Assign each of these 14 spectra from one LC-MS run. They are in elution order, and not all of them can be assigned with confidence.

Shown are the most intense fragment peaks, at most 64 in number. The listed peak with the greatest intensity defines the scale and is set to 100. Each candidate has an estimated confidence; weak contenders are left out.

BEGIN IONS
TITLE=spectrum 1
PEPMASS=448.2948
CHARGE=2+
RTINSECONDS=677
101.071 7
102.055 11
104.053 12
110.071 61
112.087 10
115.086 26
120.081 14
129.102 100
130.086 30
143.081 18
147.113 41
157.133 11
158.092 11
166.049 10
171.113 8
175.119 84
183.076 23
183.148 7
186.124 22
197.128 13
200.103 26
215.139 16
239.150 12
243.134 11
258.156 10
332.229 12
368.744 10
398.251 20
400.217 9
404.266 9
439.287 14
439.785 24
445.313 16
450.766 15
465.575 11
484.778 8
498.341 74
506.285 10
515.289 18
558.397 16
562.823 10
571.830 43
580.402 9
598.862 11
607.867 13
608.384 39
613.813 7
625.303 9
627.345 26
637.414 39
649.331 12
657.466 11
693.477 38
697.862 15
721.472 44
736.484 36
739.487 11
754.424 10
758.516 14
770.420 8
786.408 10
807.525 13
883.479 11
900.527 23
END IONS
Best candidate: AAVRPIIR (prob. 0.60)
Peak assignments:
175.119 → y1
498.341 → y4
143.081 → b2
398.251 → b4
608.384 → b6
721.472 → b7
158.092 → y1-NH3
637.414 → y5-NH3
736.484 → y6-NH3
368.744 → y6-NH3++
807.525 → y7-NH3
404.266 → y7-NH3++
239.150 → b5-H2O++
115.086 → a2
693.477 → a7
439.287 → parent-H2O++
439.785 → parent-NH3++
112.087 → R-NH3 immonium
Probably co-isolated: KTAFHTVILGKK, charge 3, m/z 448.28; its peaks: y1 147.113, y3 332.229, y4 445.313, y5 558.397, y6 657.466, y7 758.516

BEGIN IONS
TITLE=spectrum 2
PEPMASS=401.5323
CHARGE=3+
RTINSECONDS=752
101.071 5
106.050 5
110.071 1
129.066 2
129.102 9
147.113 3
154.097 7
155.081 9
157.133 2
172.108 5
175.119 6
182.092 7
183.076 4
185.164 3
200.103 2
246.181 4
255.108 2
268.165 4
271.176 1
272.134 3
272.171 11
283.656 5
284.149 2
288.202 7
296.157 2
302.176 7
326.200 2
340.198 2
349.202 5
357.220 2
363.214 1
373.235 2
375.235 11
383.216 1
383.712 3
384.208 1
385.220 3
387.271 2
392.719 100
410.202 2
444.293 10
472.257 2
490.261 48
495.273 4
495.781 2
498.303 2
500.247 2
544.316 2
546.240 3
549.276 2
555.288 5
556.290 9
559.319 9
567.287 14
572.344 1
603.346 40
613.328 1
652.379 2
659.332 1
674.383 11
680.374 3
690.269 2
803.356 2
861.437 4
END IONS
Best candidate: no confident match
Some peaks fit a peptide that may have been co-isolated: VLKGSSADGVLR, charge 3, m/z 401.24; its peaks: y1 175.119, y2 288.202, y3 387.271, y4 444.293, y5 559.319, b6 572.344, y9 861.437

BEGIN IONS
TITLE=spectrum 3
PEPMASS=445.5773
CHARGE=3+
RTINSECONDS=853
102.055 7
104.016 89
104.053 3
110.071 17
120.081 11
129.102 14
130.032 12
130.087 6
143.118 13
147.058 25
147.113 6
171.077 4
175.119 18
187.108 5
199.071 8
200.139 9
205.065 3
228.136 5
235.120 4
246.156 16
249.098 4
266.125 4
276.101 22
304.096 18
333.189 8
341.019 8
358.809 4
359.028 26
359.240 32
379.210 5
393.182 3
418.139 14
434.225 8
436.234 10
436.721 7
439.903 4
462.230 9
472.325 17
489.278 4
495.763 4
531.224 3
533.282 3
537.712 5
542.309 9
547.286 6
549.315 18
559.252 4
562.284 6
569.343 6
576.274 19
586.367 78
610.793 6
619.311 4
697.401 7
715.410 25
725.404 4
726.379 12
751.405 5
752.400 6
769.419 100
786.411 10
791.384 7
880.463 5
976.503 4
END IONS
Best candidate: AVQHIPLNETGR (prob. 0.90)
PTMs: none
Peak assignments:
175.119 → y1
333.189 → y3
462.230 → y4
576.274 → y5
786.411 → y7
436.234 → b4
549.315 → b5
559.252 → y5-NH3
143.118 → a2
439.903 → parent-NH3+++
102.055 → E immonium
110.071 → H immonium
Probably co-isolated: ACENIIAR, charge 2, m/z 445.23; its peaks: y2 246.156, b3 304.096, y3 359.240, b4 418.139, y4 472.325, b5 531.224, y5 586.367, y6 715.410

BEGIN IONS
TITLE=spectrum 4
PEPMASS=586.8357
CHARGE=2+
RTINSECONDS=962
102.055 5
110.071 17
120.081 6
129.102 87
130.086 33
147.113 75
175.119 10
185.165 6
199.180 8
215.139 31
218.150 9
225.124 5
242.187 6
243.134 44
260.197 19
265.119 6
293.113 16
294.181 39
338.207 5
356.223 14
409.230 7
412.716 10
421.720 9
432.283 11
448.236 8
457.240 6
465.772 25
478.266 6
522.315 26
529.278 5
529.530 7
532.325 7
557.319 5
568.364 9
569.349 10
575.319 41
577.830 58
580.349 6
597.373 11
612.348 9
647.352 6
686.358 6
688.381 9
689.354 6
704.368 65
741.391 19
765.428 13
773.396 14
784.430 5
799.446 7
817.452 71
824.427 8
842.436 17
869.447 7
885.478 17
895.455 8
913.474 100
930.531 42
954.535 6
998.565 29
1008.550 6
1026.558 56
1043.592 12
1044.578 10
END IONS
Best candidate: ENRLVETAIK (prob. 0.90); alternatively ELIIGDRATGK (prob. 0.05)
The evidence is split between these peptides.
PTMs: none
Peak assignments for the first candidate:
147.113 → y1
260.197 → y2
432.283 → y4
522.315 → y9++
612.348 → b5
741.391 → b6
842.436 → b7
421.720 → b7++
913.474 → b8
457.240 → b8++
1026.558 → b9
129.102 → y1-H2O
130.086 → y1-NH3
824.427 → b7-H2O
412.716 → b7-H2O++
448.236 → b8-H2O++
1008.550 → b9-H2O
102.055 → a1
885.478 → a8
998.565 → a9
577.830 → parent-H2O++
Probably co-isolated: KLNQLPPYAK, charge 2, m/z 586.35; its peaks: y2 218.150, b2 242.187, y4 478.266, y5 575.319, b5 597.373, b8 954.535, y9 1043.592

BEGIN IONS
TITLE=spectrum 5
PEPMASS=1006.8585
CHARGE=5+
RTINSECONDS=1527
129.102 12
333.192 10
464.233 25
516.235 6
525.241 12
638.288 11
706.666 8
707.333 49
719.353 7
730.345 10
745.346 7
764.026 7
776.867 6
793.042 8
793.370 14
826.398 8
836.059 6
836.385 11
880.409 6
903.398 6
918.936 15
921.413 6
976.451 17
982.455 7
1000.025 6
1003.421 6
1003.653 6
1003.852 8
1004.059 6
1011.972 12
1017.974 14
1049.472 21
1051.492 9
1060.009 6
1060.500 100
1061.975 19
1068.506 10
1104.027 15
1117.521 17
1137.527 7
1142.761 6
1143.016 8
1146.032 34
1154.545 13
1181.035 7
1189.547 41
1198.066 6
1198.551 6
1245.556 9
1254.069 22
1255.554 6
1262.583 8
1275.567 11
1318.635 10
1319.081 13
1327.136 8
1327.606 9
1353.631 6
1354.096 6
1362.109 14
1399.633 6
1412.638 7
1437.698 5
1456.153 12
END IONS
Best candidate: no confident match

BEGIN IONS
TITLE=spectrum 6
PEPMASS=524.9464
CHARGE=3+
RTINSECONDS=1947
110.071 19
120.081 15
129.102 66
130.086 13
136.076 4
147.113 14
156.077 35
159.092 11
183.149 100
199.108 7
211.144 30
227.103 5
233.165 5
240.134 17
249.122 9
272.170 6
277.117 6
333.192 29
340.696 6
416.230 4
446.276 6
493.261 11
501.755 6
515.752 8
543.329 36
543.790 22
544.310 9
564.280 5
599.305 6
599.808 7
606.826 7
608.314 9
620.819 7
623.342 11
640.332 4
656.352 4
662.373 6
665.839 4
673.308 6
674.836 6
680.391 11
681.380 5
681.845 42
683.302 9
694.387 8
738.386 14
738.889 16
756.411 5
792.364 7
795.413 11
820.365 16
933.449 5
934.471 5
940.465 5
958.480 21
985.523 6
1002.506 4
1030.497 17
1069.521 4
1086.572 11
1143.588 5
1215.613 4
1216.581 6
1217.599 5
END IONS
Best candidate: none found

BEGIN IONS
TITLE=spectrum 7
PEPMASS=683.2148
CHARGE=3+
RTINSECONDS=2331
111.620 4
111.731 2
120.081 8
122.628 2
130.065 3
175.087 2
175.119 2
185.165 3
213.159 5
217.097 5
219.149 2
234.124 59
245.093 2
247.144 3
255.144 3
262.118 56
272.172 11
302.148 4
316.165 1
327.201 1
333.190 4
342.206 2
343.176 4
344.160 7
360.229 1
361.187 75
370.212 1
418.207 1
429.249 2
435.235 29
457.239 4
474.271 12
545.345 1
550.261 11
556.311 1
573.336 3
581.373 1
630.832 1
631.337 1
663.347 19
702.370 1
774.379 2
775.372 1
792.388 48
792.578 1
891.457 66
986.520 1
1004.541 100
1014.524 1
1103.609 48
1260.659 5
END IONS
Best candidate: unidentified
Some peaks fit a peptide that may have been co-isolated: NFVLVELDYPR, charge 2, m/z 682.86; its peaks: y1 175.119, b2 262.118, y2 272.172, b3 361.187, y3 435.235, b4 474.271, y4 550.261, b5 573.336, y5 663.347, y6 792.388, y7 891.457, y8 1004.541, y9 1103.609

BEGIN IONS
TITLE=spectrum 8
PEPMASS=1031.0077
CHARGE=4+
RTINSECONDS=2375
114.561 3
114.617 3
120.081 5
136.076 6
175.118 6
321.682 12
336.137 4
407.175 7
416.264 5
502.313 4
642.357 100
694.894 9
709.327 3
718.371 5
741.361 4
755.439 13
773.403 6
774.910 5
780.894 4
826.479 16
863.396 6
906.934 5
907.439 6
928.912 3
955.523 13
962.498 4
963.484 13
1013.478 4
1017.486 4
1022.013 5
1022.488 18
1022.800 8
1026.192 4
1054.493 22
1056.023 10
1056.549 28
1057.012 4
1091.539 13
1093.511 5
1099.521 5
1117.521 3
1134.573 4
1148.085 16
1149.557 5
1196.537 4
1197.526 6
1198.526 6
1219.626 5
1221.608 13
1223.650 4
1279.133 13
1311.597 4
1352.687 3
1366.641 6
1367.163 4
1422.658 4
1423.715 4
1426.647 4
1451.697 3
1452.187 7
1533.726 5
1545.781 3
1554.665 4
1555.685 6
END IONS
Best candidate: none found

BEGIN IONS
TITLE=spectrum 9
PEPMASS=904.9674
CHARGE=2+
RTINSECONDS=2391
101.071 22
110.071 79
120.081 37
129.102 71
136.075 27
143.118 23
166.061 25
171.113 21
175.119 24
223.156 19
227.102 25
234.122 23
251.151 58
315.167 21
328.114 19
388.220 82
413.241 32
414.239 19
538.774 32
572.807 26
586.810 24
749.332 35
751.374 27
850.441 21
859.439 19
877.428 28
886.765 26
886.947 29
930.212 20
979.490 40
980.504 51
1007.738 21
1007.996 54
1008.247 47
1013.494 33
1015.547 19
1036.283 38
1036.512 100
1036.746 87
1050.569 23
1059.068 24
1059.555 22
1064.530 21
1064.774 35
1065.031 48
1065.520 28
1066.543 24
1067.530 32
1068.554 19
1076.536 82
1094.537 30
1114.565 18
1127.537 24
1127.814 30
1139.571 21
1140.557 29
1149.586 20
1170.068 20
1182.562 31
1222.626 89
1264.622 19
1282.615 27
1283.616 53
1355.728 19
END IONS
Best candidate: HLLYRTEYSTEGIAR (prob. 0.40)
Peak assignments:
175.119 → y1
1282.615 → y11
251.151 → b2
1076.536 → b8
538.774 → b8++
1264.622 → b10
223.156 → a2
110.071 → H immonium
136.075 → Y immonium

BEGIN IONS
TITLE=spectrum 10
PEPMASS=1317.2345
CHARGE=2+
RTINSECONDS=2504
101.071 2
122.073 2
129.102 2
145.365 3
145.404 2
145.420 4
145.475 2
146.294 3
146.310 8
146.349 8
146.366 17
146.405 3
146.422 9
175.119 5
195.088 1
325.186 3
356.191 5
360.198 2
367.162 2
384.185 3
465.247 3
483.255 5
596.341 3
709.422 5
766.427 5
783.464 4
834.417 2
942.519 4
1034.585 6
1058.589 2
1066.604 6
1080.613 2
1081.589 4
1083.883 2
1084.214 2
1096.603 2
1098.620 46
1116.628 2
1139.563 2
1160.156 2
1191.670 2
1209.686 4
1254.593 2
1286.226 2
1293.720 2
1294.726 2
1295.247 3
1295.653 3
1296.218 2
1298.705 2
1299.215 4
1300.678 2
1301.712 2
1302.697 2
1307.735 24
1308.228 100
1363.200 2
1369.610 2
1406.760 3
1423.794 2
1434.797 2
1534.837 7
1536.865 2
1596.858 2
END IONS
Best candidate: no peptide assigned

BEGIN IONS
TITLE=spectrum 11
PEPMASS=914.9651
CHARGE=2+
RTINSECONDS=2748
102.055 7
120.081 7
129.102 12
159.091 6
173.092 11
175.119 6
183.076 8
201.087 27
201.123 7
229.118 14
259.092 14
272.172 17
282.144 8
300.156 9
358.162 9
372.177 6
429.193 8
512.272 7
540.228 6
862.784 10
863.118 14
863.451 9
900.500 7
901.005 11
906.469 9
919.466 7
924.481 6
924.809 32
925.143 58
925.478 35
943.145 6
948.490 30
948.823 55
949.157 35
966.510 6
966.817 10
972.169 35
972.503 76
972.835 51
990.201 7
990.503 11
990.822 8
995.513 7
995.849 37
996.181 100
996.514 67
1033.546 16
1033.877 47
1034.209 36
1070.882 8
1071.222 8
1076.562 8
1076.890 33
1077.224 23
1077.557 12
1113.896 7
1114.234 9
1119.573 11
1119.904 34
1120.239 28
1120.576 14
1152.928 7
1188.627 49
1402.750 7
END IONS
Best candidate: unknown

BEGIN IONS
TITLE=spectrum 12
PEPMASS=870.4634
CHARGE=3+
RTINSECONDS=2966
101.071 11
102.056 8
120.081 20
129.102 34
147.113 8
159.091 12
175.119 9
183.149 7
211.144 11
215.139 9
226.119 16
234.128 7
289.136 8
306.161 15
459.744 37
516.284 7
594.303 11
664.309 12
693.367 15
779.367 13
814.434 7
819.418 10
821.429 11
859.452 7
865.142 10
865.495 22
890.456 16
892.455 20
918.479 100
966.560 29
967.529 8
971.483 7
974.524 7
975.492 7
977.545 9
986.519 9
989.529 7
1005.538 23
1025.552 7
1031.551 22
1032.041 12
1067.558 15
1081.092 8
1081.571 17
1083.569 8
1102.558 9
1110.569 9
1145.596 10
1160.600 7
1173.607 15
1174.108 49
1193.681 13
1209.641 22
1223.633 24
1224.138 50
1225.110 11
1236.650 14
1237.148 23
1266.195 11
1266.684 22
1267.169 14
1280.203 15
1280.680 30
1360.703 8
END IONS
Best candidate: unidentified

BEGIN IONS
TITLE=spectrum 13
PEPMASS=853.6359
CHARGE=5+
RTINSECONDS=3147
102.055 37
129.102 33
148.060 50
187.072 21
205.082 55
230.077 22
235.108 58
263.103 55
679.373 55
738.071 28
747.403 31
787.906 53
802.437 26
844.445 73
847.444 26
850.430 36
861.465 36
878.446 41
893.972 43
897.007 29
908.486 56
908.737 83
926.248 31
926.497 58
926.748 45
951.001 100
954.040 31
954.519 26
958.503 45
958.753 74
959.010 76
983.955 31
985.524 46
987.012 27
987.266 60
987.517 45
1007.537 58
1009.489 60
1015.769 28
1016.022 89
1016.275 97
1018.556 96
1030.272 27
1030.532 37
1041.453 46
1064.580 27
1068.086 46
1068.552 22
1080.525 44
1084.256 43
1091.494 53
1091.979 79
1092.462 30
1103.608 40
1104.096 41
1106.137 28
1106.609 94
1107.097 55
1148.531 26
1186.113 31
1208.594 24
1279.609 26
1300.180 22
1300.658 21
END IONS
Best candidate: unidentified

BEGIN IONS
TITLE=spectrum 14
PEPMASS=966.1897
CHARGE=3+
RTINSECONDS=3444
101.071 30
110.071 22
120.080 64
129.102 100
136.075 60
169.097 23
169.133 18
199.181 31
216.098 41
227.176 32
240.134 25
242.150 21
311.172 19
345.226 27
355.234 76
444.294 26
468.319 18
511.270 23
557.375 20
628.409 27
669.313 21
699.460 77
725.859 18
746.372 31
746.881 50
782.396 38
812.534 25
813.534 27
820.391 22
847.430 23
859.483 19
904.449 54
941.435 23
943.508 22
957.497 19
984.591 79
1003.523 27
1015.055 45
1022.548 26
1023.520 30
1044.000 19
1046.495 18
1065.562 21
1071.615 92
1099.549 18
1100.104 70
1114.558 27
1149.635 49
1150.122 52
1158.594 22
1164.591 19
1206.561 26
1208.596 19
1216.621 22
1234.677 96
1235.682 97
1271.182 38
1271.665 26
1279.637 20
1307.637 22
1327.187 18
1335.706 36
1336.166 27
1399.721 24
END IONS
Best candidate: not identified
Some peaks fit a peptide that may have been co-isolated: IIQIQADQHTDIDAVYSGDIAAIVGLR, charge 3, m/z 965.85; its peaks: b2 227.176, y3 345.226, b3 355.234, y4 444.294, b4 468.319, y5 557.375, y6 628.409, y8 812.534, y10 984.591, y11 1071.615, y12 1234.677

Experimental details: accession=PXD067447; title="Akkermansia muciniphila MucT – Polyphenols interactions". This one is from Akkermansia muciniphila ATCC BAA-835. Protein digestion was performed with trypsin. Spectra were acquired by HCD fragmentation; the instrument was Orbitrap Exploris 480.